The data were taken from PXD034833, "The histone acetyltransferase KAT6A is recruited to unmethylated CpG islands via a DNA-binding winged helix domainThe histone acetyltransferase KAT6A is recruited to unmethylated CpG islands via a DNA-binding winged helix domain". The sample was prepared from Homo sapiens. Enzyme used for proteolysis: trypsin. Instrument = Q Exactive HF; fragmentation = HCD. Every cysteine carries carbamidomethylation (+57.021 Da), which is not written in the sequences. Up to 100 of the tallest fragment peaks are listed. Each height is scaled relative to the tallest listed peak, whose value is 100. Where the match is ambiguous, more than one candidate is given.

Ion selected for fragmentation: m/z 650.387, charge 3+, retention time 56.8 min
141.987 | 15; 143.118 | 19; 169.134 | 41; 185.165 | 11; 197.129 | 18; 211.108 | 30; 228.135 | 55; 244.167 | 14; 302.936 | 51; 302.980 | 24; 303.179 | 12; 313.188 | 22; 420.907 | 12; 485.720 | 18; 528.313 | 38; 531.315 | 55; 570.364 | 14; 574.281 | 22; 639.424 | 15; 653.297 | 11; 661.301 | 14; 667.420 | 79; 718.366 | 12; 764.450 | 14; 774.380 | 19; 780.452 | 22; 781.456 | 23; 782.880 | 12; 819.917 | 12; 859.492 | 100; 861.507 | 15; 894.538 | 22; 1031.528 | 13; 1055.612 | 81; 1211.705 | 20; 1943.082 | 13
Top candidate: VQPSKVVGVPVGSALPSTVK, highly likely, 90%
Modifications: none | Monoisotopic mass: 1948.1357 Da | Intensity explained: 51% | Bond coverage: 5 of 19 | From protein: YEATS domain-containing protein 2 (YEATS2, Q9ULM3) | Protein positions: 645-664 | Protein's organism: Homo sapiens | Precursor neutral mass: 1948.139 Da | Order not shown by the fragments: V1-Q2, P3-V7, G8-V9, P10-V11, G12-L15, P16-K20
Peak labels:
VP-CO internal 169.134
VP internal 197.129
b2-NH3+ 211.108
b2+ 228.135
PSK internal 313.188
y11++ 528.313
y5+ 531.315
y9+ 859.492
y18++ 861.507
b9+ 894.538
y11+ 1055.612
y13+ 1211.705